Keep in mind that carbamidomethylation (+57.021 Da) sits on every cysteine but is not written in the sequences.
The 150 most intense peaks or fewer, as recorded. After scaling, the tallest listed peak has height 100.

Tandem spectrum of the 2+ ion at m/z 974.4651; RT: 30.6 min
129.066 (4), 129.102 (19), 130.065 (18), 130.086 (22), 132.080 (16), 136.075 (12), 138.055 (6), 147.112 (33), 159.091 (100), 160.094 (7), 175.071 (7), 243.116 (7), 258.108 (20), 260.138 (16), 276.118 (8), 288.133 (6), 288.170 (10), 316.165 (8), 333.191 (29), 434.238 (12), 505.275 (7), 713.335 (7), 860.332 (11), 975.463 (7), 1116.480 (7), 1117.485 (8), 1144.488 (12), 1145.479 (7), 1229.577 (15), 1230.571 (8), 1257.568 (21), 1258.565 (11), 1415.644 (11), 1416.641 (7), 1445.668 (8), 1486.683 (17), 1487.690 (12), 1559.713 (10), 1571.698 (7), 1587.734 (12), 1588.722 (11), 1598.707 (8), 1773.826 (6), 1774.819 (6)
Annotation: 147.112 y1 +K | 333.191 y2 +W | 434.238 y3 +T | 505.275 y4 +A | 1445.668 y12 | 1559.713 y13 +N | 175.071 b2 +SS | 276.118 b3 +T | 860.332 b8 | 1144.488 b11 +NGI | 1257.568 b12 +I | 129.102 y1-18 | 130.086 y1-17 | 316.165 y2-17 | 258.108 b3-18 | 1598.707 b15-17 | 1229.577 a12 | 260.138 internal-TW-28 | 288.133 internal-TW | 136.075 immonium Y | 159.091 immonium W | 160.094 immonium W 13C | 1230.571 a12 13C | 1258.565 b12 13C
Candidate sequences:
1. SSTLNGYDNGIIWATWK with a sodium ion in place of a proton (+21.982 Da) (unlocalised) | fairly high
Organism: Equus caballus
Measured neutral mass: 1946.916 Da

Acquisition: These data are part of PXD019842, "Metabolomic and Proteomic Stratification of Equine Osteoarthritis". This one is from Equus caballus. Synovial fluid from horses with varying osteoarthritis severity was analysed by label-free proteomics, both native and after ProteoMiner depletion. The study aims to find protein markers that stratify osteoarthritis severity. Conditions of this sample: material: synovial fluid; extract: ProteoMiner depleted. The digesting enzyme was trypsin. Tandem mass spectra were obtained on Q Exactive.